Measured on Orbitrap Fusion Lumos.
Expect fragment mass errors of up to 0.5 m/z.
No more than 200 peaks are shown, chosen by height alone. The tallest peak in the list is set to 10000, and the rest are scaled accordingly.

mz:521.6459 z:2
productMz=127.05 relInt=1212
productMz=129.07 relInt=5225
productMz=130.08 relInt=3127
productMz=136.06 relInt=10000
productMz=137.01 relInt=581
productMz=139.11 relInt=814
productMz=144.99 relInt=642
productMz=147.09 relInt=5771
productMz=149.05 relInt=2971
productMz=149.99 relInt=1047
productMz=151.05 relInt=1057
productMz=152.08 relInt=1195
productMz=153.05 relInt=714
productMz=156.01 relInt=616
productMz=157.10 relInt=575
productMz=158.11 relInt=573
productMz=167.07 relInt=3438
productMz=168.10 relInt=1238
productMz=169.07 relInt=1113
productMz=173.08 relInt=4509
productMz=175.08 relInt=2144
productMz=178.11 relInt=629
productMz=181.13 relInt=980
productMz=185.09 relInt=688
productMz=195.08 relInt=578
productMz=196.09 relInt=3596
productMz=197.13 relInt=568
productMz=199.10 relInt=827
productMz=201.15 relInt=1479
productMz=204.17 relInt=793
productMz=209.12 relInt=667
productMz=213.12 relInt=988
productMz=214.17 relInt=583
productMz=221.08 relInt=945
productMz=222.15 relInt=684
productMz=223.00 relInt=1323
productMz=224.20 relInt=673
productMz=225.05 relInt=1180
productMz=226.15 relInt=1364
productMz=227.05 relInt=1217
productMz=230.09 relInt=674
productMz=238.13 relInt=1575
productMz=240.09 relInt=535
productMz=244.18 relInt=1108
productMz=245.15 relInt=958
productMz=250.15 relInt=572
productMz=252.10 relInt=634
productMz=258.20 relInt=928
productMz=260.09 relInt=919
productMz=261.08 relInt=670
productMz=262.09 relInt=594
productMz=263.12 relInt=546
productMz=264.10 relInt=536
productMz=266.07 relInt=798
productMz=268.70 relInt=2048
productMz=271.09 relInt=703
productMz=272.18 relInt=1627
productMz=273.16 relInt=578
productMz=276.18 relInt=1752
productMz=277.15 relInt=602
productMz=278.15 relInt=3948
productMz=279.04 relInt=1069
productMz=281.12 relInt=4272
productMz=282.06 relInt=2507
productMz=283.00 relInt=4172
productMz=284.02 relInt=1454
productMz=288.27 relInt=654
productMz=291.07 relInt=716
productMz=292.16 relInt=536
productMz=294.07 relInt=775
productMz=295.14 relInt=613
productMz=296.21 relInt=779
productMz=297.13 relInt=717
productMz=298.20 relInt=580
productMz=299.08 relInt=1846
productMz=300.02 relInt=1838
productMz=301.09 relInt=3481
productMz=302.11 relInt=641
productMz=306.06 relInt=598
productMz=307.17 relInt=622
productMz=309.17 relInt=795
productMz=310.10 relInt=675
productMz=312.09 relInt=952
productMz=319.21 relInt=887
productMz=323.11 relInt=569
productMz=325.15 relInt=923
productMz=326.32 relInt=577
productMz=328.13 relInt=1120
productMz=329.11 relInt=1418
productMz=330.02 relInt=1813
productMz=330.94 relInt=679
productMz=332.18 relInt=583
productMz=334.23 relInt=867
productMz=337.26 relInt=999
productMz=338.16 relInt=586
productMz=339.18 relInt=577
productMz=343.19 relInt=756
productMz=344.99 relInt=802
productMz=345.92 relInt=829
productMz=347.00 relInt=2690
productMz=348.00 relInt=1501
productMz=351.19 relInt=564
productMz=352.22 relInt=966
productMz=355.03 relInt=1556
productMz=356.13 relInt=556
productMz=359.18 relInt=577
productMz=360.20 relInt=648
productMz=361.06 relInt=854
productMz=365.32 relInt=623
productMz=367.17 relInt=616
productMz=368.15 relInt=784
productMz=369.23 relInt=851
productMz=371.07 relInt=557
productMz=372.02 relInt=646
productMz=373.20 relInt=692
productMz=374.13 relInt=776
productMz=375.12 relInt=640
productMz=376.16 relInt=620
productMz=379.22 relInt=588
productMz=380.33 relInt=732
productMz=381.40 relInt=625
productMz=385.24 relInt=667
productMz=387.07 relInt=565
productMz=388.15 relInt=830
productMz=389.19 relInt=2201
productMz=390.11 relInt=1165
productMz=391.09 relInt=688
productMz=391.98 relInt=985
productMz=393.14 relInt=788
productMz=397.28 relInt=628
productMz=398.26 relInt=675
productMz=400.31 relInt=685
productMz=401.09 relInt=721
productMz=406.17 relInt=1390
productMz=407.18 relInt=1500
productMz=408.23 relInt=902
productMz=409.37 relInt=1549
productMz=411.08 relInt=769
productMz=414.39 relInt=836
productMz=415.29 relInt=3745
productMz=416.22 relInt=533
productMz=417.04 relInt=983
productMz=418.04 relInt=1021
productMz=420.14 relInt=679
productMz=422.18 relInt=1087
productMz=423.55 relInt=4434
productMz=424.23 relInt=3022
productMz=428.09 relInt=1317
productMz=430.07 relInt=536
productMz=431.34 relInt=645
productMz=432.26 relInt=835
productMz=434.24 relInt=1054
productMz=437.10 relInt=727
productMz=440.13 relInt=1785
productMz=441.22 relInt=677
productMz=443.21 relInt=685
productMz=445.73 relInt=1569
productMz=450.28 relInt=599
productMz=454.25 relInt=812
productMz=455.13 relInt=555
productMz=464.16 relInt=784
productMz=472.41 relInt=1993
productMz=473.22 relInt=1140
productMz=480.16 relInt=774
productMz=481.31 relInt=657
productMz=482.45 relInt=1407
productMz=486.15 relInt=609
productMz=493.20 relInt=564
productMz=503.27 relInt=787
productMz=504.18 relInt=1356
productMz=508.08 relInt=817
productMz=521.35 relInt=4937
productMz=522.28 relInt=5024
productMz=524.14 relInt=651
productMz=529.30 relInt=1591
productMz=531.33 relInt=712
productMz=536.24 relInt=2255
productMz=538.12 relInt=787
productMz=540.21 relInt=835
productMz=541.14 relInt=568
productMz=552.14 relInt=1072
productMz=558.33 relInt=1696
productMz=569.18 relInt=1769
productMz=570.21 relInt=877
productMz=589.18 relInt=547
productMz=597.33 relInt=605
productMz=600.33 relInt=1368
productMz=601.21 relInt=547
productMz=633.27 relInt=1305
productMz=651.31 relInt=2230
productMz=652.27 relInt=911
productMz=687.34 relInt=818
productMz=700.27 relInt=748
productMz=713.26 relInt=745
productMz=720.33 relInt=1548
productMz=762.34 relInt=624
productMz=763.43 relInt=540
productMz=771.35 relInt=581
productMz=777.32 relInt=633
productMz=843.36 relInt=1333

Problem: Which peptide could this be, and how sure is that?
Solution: S[Phospho]GS[Phospho]EDEMK (confidence 99%)

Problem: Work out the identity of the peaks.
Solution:
147.09 → y1
129.07 → y1-H2O
278.15 → y2
651.31 → y5
389.19 → y3-H2O or y7-H3PO4++
720.33 → y6-H3PO4
407.18 → y3
127.05 → b2-H3PO4
225.05 → b2
391.98 → b3
652.27 → y5 isotope
538.12 → b5-H3PO4
294.07 → b3-H3PO4
777.32 → y7-H3PO4

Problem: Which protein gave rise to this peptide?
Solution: Calmegin (Clgn, P52194), residues 580 to 587.

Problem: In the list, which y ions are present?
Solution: y1, y2, y3 and y5.